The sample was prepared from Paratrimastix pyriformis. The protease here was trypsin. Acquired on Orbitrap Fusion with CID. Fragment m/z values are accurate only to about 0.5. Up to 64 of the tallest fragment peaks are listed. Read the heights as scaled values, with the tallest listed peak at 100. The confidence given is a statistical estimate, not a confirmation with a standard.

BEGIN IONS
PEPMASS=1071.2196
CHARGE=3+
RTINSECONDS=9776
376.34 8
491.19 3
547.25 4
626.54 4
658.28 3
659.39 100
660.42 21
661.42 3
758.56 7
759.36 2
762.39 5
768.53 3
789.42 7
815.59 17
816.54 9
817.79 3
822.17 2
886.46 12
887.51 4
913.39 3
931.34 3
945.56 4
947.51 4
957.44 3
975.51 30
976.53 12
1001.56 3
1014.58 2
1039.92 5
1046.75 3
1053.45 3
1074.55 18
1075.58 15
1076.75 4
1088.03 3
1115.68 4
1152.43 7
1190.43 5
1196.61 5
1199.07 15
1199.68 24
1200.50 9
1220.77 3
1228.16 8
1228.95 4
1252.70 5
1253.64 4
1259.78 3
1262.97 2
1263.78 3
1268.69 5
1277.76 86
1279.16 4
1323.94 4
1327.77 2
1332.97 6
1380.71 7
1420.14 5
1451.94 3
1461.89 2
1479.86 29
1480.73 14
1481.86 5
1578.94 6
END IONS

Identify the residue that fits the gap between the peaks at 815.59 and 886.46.
The peaks are 70.87 apart, matching alanine (A) with residue mass 71.04.

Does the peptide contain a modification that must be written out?
The answer is yes: a TMT 6/10/11-plex tag on the N-terminus and a TMT 6/10/11-plex tag on K25.

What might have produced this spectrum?
1) (+229.16)-AMDEIWVPSTFNVETFTQAGVPADK(+229.16) (99%)

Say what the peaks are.
659.39 (y4), 975.51 (b6), 660.42 (y4+i), 1074.55 (b7), 815.59 (y6), 1075.58 (b7+i), 1199.07 (b19^2), 976.53 (b6+i), 886.46 (y7), 816.54 (y6+i), 376.34 (y1), 789.42 (b5), 758.56 (y5), 887.51 (y7+i), 947.51 (a6), 547.25 (b3), 1115.68 (y9), 658.28 (b4-H2O), 957.44 (b6-H2O), 1014.58 (y8)

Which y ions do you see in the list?
y1, y4, y5, y6, y7, y8 and y9.